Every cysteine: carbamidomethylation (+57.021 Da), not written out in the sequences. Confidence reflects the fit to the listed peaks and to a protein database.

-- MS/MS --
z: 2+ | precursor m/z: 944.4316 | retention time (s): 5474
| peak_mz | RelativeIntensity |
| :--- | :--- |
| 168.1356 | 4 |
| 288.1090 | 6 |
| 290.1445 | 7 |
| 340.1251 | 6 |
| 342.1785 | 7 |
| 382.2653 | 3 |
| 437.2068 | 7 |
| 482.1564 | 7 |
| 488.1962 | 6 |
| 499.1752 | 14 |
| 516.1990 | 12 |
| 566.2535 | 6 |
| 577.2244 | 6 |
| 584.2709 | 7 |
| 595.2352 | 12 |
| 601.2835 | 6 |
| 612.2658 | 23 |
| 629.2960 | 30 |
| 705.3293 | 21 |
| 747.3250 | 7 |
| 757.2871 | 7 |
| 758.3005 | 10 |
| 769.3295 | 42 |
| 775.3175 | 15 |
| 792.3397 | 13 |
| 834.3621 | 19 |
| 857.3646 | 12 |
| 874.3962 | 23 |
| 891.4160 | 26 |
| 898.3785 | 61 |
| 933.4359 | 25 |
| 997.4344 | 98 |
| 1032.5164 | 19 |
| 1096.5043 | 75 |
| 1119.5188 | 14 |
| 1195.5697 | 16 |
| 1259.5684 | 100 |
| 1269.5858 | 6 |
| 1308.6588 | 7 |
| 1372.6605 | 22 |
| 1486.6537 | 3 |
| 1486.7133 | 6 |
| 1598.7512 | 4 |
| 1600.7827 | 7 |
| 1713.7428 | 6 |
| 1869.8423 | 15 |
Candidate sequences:
1. SAENNLYVVEGM[Oxidation]QFDR: very high
Modifications: oxidation on M12 | Elemental formula: C80H122N22O29S | Monoisotopic mass: 1886.8469 Da | Precursor mass error: +0.9 ppm | Intensity explained: 79% | Order not fixed by the main ion series: S1-N4, G11-Q13
Assignments:
mz,ion
290.14,y2
342.18,internal NNL
437.21,y3
499.18,b5-17
516.20,b5
612.27,b6-17
629.30,b6
705.33,y6-64
769.33,y6
775.32,b7-17
792.34,b7
874.40,b8-17
891.42,b8
898.38,y7
933.44,y8-64
997.43,y8
1096.50,y9
1119.52,b10
1195.57,y10-64
1259.57,y10
1308.66,y11-64
1372.66,y11
1486.71,y12
1713.74,b15

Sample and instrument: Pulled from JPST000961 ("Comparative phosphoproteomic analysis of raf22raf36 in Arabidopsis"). Organism(s): Arabidopsis thaliana. Phosphopeptide-enriched protein digests from Arabidopsis plants analysed by LC-MS/MS on a TripleTOF 5600. Peptides were generated by digestion with trypsin. Instrument used: TripleTOF 5600.